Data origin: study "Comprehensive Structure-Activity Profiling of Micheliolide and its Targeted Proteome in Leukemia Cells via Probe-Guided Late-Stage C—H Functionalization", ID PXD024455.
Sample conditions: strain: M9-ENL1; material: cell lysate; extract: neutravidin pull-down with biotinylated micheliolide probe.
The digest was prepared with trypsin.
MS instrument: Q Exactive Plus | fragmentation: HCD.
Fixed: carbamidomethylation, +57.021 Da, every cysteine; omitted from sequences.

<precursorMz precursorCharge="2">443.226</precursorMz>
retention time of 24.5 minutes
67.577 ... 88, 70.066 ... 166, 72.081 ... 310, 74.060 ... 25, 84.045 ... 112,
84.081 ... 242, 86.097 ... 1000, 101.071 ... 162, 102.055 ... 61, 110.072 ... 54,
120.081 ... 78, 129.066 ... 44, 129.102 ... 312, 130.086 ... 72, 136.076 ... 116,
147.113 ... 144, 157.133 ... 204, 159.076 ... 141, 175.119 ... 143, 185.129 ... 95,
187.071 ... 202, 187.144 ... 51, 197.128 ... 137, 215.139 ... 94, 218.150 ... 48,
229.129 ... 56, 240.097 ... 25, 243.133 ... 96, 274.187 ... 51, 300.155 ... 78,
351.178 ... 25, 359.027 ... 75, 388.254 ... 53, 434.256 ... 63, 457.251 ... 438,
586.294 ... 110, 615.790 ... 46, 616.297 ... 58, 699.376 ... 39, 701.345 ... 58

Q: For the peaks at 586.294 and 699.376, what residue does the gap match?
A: The residue mass of leucine or isoleucine (L/I) is 113.084, which matches the gap of 113.082.

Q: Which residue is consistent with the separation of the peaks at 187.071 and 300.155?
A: That is a gap of 113.084, so it matches leucine or isoleucine (L/I) (residue mass 113.084).

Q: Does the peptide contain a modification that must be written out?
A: No, there is none to report.

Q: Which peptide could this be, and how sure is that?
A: DALEPGQR - 98%

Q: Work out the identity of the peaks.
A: 86.097 = immonium L/I, 457.251 = y4, 157.133 = internal-AL-CO, 187.071 = b2, 70.066 = immonium P, 101.071 = immonium Q, 175.119 = y1, 159.076 = a2, 84.045 = immonium E-H2O, 586.294 = y5, 243.133 = internal-LE, 185.129 = internal-AL, 215.139 = internal-LE-CO, 300.155 = b3, 102.055 = immonium E, 229.129 = y4++, 699.376 = y6

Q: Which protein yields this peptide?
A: Adenine phosphoribosyltransferase (APRT, P07741), residues 115 to 122.

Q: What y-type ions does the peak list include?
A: y1, y4, y5 and y6.

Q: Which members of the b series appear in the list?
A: b2 and b3.